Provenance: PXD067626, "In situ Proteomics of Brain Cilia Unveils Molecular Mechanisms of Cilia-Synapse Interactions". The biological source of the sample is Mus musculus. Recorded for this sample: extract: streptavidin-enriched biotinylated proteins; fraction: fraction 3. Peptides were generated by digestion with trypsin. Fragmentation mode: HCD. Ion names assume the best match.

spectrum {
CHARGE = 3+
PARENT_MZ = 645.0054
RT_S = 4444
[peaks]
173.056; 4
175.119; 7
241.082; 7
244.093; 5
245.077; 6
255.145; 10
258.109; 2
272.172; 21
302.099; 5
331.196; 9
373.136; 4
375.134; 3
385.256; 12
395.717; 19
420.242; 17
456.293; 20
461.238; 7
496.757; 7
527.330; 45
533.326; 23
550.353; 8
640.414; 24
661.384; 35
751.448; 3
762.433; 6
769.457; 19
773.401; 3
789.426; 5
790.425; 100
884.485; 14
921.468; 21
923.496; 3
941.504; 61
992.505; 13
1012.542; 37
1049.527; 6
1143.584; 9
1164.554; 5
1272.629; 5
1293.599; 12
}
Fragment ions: 175.119: y1, 272.172: y2, 385.256: y3, 456.293: y4, 527.330: y5, 640.414: y6, 769.457: y7, 884.485: y8, 941.504: y9, 1012.542: y10, 1143.584: y11, 1272.629: y12, 420.242: b1, 533.326: b2, 661.384: b3, 790.425: b4, 921.468: b5, 992.505: b6, 1049.527: b7, 1164.554: b8, 1293.599: b9, 255.145: y2-NH3, 751.448: y7-H2O, 923.496: y9-H2O, 773.401: b4-NH3, 762.433: a4, 173.056: int(GD), 244.093: int(AGD), 245.077: int(DE), 258.109: int(QE), 302.099: int(GDE), 373.136: int(AGDE), 375.134: int(MAGD)
Call: [+304.2071]-DLQEMAGDEIAALPR
Confidence in the match: confident, 99%
Modifications: a TMTpro tag on the N-terminus; Chemical formula: C76[13C]7H138N20[15N]2O28S; Theoretical neutral mass: 1931.9947 Da; Mass error: -0.2 ppm; Share of listed intensity explained: 90%; Bonds covered: 14 of 14; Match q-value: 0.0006; Protein match: Small ribosomal subunit protein uS14m (Mrps14, Q9CR88); Location: 66-80; Neutral mass: 1931.994 Da; Order taken from the database: none